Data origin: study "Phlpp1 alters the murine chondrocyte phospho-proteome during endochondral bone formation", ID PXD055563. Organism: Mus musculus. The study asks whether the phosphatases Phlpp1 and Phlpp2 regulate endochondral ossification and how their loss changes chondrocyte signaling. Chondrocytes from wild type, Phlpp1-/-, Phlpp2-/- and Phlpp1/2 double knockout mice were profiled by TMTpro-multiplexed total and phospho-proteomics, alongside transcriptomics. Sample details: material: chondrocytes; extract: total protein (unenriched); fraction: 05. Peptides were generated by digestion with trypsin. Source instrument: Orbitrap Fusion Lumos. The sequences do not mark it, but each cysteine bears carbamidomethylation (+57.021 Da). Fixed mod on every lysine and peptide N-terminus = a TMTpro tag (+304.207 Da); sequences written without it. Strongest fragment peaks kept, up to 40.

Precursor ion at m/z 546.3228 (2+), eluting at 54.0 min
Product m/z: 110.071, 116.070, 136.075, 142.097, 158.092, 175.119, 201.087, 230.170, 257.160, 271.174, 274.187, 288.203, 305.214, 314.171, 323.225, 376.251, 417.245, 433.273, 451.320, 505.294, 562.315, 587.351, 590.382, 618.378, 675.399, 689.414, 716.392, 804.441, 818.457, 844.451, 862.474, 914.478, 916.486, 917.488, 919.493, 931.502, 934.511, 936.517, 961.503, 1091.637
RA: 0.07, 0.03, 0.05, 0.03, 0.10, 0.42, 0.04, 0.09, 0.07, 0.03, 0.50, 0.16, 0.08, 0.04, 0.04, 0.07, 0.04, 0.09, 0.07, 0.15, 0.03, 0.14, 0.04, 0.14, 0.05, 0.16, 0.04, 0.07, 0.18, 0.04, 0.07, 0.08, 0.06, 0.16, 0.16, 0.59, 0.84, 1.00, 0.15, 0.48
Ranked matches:
1) AELAEVR, 0.99
Formula: C41[13C]7H83N11[15N]2O15
Calculated monoisotopic mass: 1090.6307 Da
Error: +0.3 ppm
Intensity explained: 39%
Backbone bonds with an ion: 6 of 6
Taxon: Mus musculus
Annotation: 158.09 y_1-NH3, 175.12 y_1, 257.16 y_2-NH3, 274.19 y_2, 305.21 cleaved tag, 314.17 int(ELA), 376.25 b_1, 505.29 b_2, 587.35 y_5, 590.38 a_3, 618.38 b_3, 689.41 b_4, 716.39 y_6, 818.46 b_5, 1091.64 prec